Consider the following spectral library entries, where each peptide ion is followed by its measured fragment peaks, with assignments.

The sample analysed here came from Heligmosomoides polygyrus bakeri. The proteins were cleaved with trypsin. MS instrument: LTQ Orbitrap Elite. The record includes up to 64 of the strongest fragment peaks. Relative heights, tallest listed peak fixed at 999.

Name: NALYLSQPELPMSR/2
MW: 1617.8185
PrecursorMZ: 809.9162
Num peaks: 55
129.101 12
136.075 56 Imm-Y
141.065 11
143.095 12
158.092 108 a2
175.119 29 y1
186.087 285 b2
240.134 18
242.150 10
245.132 13
249.160 68 internal LY-CO
254.150 18
262.151 20 y2
271.176 145 a3
277.155 121 internal LY
285.154 14
299.171 801 b3
311.169 15
338.173 17
364.187 20 internal YLS
367.230 34
383.170 32
391.204 33
415.217 22 y7++
417.213 18
434.240 40 a4
445.208 38 b4-NH3
462.235 341 b4
470.239 15 y8-H2O++
477.269 13 internal LYLS
490.244 283 y4
496.252 53
530.293 43
547.324 38 a5
558.293 32 b5-NH3
575.320 96 b5
603.329 99 y5
617.331 13
659.314 37
662.353 42 b6
677.327 16
732.369 23 y6
778.339 44
787.345 75
790.408 32 b7
829.423 999 y7
928.473 65
940.461 36 y8-NH3
957.482 200 y8
1027.492 41 y9-NH3
1044.514 621 y9
1091.534 31
1157.597 389 y10
1320.661 350 y11
1433.747 39 y12
Match probability: 0.99

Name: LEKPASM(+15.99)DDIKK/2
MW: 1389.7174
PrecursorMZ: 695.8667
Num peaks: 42
129.101 866 y1-H2O
138.054 10
144.065 12
147.112 64 y1
175.118 18
186.075 23
204.087 21
215.139 110 a2
240.134 149 internal EK-H2O
243.133 126 b2
258.144 61 internal EK
275.207 68 y2
371.229 66 b3
388.291 75 y3
501.739 18
503.319 41 y4
510.755 135 y9++
542.803 89 y10-CH4SO++
565.793 54 y10-H2O++
574.802 542 y10++
592.802 60
636.833 83
639.324 72 y11++
647.285 99
655.276 27
657.776 39
663.863 291 precursor-CH4SO++
665.757 35
677.862 26
685.338 30
686.852 81
761.312 20
852.417 45 y7
874.398 60
923.449 52 y8
956.503 251 y9-CH4SO
1002.467 85
1020.501 999 y9
1116.522 63 b10
1148.597 69 y10
1184.602 20
1244.623 23 b11
Match probability: 0.99

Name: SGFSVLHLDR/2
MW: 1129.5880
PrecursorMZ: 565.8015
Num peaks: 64
110.071 55 Imm-H
117.070 36
120.080 790 Imm-F
129.101 48
136.075 34
145.060 86 b2
159.105 48
175.119 286 y1
183.149 58
185.156 50
187.138 316
207.112 30 internal FS-CO
211.142 53
213.138 29
215.139 43
235.108 68 internal FS
247.084 78
251.132 76
270.648 96
274.119 42 b3-H2O
279.059 28
282.182 29
290.146 126 y2
292.129 287 b3
313.151 56
316.152 64
327.191 144 y5++
338.244 41
346.176 38
351.168 39 a4
361.150 326 b4-H2O
376.724 116 y6++
379.162 231 b4
393.275 84
403.230 263 y3
420.241 379 y7++
432.224 105
442.256 49
450.236 82 a5
460.219 193 b5-H2O
478.231 72 b5
482.308 40
484.769 37 y8-H2O++
493.775 349 y8++
513.289 32
519.267 35
522.286 251 y9++
540.290 858 y4
547.352 72
551.318 29
556.797 160 precursor-H2O++
573.307 33 b6-H2O
636.348 28 y5-NH3
653.374 999 y5
683.345 51
700.378 30 a7
728.374 56 b7
752.443 381 y6
814.380 39
839.474 787 y7
848.454 53
914.367 306
956.484 48 b9
986.543 101 y8
Match probability: 0.99

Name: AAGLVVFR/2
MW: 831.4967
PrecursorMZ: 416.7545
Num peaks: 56
104.052 74
110.069 172
115.084 270
120.080 466 Imm-F
129.097 253
136.076 266
143.092 349
148.044 144
156.098 110
160.049 46
171.119 84
175.113 206
183.137 51
185.128 55
192.066 41
195.010 51
197.129 44
200.103 277 b3
203.085 510
207.112 39
211.144 39
219.149 133
228.098 118
231.082 183
241.033 230
247.123 73
249.076 52
251.070 108
260.162 112
266.085 91
270.182 40 internal GLV
285.192 152
288.203 58
298.056 137
302.147 55
305.156 57
313.192 90
319.201 42
322.187 103 y2
337.212 84
381.189 152
386.229 54
398.206 123
408.162 45
421.253 502 y3
490.303 69
514.332 78
520.325 746 y4
529.311 76
572.830 119
603.340 68
633.408 119 y5
670.254 114
690.430 999 y6
700.435 168
761.467 121 y7
Match probability: 0.99

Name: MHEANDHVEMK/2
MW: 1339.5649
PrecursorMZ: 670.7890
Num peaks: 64
104.052 52 Imm-M
110.070 86 Imm-H
130.084 27 y1-NH3
147.112 92 y1
166.060 152
177.113 13
193.108 14
196.090 42
221.103 21
239.114 15 internal HE-CO
241.111 205 a2
252.080 220
260.141 25 y2-H2O
267.109 61 internal HE
269.106 999 b2
278.153 242 y2
366.151 33
380.139 22 b3-H2O
389.185 109 y3-H2O
398.149 326 b3
404.164 39
407.196 135 y3
418.161 97 b7++
438.170 13 internal ANDH
453.700 15
466.697 103
469.186 59 b4
506.263 80 y4
514.697 20
518.220 40
523.211 37 b9-H2O++
532.217 398 b9++
537.242 35
567.216 72
583.233 36 b5
587.257 21
596.263 75 y10-H2O++
597.737 82 b10++
605.269 811 y10++
610.259 38
638.285 30
643.324 151 y5
648.272 17
653.272 120
661.782 183 precursor-H2O++
666.284 112
698.256 86 b6
758.350 39 y6
777.315 17
795.326 86
803.343 21
807.321 33 a7
835.314 106 b7
872.395 101 y7
906.387 38 a8
926.370 54
932.384 33
934.381 86 b8
943.429 329 y8
1054.461 109 y9-H2O
1063.425 150 b9
1072.471 690 y9
1194.467 32 b10
1209.530 75 y10
Match probability: 0.99